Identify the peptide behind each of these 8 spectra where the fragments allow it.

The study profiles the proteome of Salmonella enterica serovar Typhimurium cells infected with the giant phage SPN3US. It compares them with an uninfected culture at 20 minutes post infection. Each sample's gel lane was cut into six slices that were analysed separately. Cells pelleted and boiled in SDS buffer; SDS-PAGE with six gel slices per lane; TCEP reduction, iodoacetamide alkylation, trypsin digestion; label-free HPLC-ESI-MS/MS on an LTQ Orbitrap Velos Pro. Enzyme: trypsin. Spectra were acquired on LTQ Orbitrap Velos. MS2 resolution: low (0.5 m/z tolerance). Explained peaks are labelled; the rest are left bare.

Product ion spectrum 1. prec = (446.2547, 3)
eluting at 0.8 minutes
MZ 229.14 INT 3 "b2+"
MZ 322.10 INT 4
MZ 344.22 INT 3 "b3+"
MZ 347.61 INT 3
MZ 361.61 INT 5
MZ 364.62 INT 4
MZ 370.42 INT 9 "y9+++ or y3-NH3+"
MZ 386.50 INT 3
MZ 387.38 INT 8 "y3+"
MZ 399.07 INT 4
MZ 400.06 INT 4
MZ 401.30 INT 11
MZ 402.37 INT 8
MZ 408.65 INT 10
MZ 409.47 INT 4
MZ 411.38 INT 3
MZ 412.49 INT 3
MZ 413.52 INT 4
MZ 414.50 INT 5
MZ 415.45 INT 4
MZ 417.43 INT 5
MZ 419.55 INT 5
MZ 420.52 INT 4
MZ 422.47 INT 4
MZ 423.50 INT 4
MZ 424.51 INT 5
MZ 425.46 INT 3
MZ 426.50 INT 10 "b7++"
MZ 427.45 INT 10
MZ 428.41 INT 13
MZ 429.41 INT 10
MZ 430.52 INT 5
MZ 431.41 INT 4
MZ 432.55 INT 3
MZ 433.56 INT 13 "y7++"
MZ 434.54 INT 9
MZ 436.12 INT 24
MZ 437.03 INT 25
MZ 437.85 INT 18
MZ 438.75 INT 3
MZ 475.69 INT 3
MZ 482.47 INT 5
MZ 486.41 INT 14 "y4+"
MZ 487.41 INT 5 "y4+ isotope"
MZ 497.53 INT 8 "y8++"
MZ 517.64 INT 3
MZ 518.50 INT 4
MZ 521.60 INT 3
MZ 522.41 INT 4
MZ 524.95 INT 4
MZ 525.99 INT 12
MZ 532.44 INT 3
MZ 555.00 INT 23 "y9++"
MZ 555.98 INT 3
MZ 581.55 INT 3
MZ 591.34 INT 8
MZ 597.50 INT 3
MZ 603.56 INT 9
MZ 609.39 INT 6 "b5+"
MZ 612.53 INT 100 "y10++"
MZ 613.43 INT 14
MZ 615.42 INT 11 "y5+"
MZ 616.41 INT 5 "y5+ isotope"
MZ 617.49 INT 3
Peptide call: IN[Deamidated]DKHIEVIVR - 0.99
Elemental formula: C59H101N17O18; Measured neutral mass: 1335.742 Da

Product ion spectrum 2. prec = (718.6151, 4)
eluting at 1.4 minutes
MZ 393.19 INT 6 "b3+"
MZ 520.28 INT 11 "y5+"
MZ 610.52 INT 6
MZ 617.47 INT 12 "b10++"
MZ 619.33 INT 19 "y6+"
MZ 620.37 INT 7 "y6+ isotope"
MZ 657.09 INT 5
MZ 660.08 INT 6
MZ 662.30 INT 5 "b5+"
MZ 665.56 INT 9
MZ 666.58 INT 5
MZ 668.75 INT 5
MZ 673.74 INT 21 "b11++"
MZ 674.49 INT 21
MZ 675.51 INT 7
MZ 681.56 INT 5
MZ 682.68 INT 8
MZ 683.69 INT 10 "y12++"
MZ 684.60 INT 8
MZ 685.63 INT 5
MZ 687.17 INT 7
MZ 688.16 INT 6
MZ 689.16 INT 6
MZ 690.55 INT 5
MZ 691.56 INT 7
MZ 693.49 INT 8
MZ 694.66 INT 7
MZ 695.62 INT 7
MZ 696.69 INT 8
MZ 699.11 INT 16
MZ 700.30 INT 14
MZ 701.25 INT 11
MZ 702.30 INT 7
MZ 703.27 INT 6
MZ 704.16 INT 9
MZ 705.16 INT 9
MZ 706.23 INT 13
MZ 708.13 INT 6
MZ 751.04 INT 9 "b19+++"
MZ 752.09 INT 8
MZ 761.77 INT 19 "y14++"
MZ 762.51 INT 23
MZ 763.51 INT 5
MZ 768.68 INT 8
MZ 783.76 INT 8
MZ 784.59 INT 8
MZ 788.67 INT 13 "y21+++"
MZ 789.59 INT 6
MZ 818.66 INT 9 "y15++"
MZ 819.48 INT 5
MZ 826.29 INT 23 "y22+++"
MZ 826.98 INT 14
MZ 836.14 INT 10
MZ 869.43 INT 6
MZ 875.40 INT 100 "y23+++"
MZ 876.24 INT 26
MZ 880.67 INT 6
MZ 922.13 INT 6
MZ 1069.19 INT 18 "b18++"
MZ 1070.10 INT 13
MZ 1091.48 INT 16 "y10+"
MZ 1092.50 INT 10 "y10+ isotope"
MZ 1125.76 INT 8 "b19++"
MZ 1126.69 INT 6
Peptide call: NMFIRPTDEELVGFKPDFIVMNGAK as its M+3 isotope - 0.98
Elemental formula: C130H202N32O37S2; Measured neutral mass: 2870.431 Da (M+3 peak)

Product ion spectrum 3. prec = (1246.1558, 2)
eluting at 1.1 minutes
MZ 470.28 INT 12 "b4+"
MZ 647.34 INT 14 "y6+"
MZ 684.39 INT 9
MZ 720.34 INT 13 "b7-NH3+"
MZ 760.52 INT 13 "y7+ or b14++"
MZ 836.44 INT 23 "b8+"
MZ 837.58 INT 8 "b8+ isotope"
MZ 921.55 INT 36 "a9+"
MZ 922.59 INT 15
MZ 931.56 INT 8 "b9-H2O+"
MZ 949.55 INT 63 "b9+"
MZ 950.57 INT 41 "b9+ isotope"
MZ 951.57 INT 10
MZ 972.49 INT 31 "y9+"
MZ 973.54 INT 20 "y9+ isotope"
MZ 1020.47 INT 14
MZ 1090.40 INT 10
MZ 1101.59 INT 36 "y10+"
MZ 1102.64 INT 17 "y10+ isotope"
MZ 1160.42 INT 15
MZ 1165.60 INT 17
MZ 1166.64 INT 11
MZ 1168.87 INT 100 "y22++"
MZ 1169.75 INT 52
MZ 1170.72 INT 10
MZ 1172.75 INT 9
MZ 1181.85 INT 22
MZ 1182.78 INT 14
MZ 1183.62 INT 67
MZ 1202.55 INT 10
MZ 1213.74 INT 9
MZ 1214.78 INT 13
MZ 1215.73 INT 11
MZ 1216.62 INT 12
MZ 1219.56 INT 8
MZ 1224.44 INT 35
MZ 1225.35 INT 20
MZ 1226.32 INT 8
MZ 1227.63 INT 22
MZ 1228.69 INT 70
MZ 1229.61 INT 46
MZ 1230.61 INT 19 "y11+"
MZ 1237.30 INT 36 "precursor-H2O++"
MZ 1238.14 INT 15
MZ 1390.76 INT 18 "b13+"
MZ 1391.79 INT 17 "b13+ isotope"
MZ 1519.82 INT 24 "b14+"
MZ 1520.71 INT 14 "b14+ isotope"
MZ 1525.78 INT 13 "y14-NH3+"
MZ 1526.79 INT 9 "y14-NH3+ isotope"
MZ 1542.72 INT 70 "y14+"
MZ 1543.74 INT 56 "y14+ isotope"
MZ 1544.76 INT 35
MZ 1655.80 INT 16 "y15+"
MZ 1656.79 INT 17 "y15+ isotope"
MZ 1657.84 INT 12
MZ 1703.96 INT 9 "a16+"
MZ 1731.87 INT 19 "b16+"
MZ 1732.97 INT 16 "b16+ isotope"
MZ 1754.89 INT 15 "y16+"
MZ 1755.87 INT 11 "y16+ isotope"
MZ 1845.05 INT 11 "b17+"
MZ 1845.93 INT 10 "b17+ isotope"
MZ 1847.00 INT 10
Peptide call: [Delta:H(2)C(2)]-EGTRPAVVIPTNEELVIAQDASR - 0.25
Measured neutral mass: 2490.297 Da

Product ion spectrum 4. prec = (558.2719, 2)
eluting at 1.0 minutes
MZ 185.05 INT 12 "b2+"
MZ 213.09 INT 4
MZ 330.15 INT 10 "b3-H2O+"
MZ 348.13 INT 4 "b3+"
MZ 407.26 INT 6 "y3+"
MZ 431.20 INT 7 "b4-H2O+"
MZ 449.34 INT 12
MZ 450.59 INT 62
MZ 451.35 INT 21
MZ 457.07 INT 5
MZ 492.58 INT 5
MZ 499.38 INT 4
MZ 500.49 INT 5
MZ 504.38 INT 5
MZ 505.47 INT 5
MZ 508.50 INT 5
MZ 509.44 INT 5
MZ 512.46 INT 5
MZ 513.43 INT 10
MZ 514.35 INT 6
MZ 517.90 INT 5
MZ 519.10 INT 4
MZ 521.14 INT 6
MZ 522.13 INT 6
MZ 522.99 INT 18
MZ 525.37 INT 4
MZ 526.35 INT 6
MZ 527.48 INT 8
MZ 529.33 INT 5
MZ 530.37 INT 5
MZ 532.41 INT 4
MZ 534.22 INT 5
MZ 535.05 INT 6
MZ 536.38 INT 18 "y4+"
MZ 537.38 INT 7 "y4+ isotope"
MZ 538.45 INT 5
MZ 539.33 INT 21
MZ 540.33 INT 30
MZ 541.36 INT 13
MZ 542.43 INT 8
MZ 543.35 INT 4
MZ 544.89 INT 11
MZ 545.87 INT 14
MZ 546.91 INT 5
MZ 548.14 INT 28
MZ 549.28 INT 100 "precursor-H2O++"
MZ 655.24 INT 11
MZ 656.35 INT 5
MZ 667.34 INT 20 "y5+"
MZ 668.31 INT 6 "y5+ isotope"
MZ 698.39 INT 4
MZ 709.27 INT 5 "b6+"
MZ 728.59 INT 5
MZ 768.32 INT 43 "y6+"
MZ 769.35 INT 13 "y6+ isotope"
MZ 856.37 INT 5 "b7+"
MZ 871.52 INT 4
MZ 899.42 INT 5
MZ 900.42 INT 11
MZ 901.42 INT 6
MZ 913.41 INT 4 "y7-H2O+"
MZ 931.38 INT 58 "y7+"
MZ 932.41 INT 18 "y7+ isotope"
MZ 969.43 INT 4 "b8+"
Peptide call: [Delta:H(2)C(2)]-ASYTMEFLK - 0.75
Measured neutral mass: 1114.529 Da

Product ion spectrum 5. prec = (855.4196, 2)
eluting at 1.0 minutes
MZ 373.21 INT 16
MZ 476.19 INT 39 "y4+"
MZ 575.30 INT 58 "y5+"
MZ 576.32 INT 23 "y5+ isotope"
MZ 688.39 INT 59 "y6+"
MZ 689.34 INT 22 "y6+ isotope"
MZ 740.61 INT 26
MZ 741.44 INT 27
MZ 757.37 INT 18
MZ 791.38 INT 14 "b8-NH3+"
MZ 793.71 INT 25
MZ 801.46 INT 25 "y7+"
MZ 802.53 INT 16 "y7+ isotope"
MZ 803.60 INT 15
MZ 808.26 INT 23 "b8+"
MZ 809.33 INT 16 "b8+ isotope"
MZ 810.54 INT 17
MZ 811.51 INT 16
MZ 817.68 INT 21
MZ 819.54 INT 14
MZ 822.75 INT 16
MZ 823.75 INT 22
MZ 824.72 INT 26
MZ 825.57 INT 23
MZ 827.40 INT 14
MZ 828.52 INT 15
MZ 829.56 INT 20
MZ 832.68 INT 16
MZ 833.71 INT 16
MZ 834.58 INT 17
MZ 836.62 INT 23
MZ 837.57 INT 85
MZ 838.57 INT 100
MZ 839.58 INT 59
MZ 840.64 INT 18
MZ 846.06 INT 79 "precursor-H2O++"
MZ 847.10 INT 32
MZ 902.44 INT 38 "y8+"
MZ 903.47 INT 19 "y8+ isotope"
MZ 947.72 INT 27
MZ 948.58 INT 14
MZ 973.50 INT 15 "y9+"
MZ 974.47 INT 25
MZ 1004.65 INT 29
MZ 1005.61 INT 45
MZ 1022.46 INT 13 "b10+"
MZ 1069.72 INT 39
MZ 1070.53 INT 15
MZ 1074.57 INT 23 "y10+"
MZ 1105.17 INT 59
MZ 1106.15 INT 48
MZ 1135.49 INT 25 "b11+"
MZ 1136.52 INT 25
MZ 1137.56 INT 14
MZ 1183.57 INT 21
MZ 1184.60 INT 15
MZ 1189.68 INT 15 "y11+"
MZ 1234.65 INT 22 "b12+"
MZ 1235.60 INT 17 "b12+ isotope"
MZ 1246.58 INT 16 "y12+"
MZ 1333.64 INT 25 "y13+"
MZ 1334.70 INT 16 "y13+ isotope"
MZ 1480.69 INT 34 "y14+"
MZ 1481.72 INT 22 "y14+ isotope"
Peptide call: TQFSGDTATLLVEN[Deamidated]GR - 0.95
Elemental formula: C72H116N20O28; Measured neutral mass: 1708.825 Da

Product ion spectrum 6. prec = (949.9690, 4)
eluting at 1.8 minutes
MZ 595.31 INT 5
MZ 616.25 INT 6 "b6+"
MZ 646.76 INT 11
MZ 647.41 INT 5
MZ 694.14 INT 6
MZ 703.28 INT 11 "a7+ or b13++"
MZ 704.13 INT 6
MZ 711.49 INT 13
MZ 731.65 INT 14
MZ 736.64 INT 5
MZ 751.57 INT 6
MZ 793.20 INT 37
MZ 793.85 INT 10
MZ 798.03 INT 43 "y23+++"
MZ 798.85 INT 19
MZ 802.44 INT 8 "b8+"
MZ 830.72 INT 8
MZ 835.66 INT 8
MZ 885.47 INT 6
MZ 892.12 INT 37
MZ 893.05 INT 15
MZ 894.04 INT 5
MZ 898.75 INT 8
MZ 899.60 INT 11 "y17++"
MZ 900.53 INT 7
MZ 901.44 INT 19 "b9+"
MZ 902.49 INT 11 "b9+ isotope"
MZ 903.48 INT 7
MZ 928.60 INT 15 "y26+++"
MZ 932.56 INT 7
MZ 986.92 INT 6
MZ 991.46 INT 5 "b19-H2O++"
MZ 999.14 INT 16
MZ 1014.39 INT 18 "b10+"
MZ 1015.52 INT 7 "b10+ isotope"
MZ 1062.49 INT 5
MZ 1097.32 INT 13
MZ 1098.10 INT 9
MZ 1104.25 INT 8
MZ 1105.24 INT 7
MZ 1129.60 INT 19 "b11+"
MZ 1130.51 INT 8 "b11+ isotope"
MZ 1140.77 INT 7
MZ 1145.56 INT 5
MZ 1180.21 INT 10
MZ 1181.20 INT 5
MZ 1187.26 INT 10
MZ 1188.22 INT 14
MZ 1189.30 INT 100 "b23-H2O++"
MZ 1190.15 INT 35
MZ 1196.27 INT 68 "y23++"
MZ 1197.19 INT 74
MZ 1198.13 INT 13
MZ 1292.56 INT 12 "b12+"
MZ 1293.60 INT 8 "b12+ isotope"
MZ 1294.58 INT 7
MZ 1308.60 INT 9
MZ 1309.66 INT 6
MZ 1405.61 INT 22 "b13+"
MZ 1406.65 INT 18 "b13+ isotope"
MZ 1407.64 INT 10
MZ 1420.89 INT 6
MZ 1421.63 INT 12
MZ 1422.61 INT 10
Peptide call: GVQAM[Oxidation]LDAVIDYLPSPVDVPAINGILDDGKDTP[Oxidation]AER - 0.30; or GVQAM[Oxidation]LDAVIDYLPSPVDVP[Oxidation]AINGILDDGKDTPAER - 0.05
Measured neutral mass: 3795.847 Da

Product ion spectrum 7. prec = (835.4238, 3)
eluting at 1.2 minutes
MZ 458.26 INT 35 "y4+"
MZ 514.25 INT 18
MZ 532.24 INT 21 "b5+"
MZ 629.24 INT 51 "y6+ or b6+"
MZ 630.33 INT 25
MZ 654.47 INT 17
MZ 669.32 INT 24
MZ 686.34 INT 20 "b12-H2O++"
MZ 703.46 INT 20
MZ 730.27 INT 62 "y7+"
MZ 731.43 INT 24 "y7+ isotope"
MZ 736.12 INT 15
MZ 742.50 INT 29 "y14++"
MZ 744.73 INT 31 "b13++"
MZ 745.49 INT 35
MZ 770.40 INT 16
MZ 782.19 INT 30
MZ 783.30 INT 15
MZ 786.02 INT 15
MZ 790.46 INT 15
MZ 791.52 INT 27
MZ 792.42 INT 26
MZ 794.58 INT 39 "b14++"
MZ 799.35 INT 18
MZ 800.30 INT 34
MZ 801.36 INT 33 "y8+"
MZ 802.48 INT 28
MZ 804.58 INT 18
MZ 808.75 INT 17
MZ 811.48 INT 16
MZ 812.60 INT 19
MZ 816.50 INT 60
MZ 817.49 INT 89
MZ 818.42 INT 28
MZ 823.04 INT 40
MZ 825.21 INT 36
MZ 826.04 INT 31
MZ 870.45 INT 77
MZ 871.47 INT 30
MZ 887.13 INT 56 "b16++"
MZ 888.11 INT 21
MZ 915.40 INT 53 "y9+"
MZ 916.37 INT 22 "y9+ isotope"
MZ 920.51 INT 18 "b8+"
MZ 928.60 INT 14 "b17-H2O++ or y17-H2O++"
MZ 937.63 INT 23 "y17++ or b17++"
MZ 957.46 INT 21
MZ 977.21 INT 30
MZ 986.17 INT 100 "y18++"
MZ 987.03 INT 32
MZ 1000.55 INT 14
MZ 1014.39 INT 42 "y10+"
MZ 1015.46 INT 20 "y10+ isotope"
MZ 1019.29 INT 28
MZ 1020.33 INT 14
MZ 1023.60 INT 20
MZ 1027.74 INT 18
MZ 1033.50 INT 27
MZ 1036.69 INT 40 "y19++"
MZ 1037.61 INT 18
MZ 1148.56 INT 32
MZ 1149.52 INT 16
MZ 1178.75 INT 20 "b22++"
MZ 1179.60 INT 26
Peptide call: VSLMTPYQVNQQVVNATGNPDVK as its M+2 isotope - 0.98
Elemental formula: C108H176N30O36S; Measured neutral mass: 2503.250 Da (M+2 peak)

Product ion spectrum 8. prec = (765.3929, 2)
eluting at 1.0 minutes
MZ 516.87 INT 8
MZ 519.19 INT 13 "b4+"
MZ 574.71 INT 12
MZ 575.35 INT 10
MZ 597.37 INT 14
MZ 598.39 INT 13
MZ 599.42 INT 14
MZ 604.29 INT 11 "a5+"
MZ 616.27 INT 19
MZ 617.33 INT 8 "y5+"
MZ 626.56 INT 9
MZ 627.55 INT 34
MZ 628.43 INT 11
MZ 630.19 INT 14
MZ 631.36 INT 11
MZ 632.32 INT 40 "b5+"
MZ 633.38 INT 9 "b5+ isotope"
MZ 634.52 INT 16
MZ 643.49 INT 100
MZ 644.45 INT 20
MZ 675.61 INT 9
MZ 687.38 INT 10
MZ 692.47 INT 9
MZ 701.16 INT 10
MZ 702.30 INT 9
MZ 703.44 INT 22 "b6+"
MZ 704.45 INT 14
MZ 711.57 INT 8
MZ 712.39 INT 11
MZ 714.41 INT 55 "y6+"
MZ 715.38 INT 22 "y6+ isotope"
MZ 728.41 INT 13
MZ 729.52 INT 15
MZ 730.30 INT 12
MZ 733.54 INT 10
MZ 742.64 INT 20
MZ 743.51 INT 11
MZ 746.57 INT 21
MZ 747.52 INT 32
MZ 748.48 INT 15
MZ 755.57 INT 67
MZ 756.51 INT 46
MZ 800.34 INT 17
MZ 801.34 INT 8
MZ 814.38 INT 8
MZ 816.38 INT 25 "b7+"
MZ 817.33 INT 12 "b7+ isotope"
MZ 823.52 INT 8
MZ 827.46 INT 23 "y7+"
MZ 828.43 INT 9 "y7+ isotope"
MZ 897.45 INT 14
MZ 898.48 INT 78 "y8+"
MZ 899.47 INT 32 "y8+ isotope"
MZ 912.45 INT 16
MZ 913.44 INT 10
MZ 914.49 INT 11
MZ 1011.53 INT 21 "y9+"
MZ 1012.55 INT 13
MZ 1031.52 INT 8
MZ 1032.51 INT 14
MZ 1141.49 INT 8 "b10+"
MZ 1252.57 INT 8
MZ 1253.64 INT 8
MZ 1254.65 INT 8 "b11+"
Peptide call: YSDH[Oxidation]IALPVEIEK - 0.45
Measured neutral mass: 1528.771 Da